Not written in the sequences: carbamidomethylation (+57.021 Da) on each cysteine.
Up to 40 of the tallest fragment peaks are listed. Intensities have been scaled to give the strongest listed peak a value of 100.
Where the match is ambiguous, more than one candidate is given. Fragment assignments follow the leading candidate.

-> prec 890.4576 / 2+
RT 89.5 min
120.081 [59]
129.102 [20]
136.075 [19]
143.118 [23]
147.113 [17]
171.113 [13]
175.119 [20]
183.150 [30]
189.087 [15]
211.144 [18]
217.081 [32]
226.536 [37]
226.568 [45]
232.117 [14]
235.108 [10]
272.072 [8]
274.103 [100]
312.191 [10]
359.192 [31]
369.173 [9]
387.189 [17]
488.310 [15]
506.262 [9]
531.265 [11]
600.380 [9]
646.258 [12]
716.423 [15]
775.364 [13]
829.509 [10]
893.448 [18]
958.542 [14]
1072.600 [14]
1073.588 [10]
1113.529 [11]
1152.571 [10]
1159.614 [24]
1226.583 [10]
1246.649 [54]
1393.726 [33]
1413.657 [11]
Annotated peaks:
m/z 147.113: y1 +K
m/z 488.310: y4 +ELV
m/z 716.423: y6 +DI
m/z 829.509: y7 +I
m/z 958.542: y8 +E
m/z 1072.600: y9 +N
m/z 1159.614: y10 +S
m/z 1246.649: y11 +S
m/z 1393.726: y12 +F
m/z 217.081: b2 +SE
m/z 274.103: b3 +G
m/z 387.189: b4 +L
m/z 129.102: y1-H2O
m/z 369.173: b4-H2O
m/z 189.087: a2
m/z 359.192: a4
m/z 143.118: internal GL-CO
m/z 171.113: internal GL
m/z 235.108: internal FS
m/z 120.081: immonium F
Candidate: SEGLFSSNEIDIELVK, 99%
PTMs: none
Chemical formula: C78H126N18O29
Explained intensity: 62%
Protein's organism: Fervidobacterium pennivorans
Precursor neutral mass: 1778.901 Da

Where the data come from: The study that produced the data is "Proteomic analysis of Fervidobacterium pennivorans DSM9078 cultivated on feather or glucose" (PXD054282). The biological source of the sample is Fervidobacterium pennivorans DSM 9078. Sample details: strain: DSM 9078; genome: CP003260. Protein digestion was performed with trypsin. Tandem mass spectra were obtained on Orbitrap Exploris 480.